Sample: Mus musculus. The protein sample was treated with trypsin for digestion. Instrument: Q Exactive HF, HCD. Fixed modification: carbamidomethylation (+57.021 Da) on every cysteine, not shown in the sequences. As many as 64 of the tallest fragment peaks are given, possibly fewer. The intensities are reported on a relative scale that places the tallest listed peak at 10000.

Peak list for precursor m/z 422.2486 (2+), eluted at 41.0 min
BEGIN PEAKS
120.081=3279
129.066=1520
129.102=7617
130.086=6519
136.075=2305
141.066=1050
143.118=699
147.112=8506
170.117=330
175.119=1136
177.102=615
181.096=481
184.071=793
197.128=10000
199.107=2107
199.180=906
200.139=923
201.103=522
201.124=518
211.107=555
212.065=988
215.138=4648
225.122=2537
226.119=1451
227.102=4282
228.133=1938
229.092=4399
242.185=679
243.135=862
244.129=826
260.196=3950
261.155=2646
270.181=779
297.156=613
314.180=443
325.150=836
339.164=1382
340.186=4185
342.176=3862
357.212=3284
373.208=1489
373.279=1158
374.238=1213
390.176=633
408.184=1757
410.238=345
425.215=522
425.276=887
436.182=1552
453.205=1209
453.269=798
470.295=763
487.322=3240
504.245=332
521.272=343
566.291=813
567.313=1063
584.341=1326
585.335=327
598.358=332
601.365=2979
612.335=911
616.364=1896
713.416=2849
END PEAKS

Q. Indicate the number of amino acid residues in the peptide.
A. Length: 7 residues.

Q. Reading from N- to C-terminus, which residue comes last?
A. Residue: lysine (K).

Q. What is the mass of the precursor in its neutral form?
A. 842.483 Da [(m/z − 1.00728) × 2].

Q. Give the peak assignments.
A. 147.112 is y1 | 260.196 is y2 | 373.279 is y3 | 487.322 is y4 | 601.365 is y5 | 243.135 is b2 | 129.102 is y1-H2O | 130.086 is y1-NH3 | 242.185 is y2-H2O | 470.295 is y4-NH3 | 584.341 is y5-NH3 | 225.122 is b2-H2O | 339.164 is b3-H2O | 453.205 is b4-H2O | 566.291 is b5-H2O | 215.138 is a2 | 342.176 is internal LNN

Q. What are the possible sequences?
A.
1) ELNNLLK (fairly high)

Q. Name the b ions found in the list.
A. b2.

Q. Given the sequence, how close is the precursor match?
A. Expected m/z 422.2504; deviation -4.2 ppm.

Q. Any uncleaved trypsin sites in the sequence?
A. No missed sites.

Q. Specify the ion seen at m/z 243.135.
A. The ion b2 gives the peak at m/z 243.135; it corresponds to the first 2 residues (EL), charge 1+.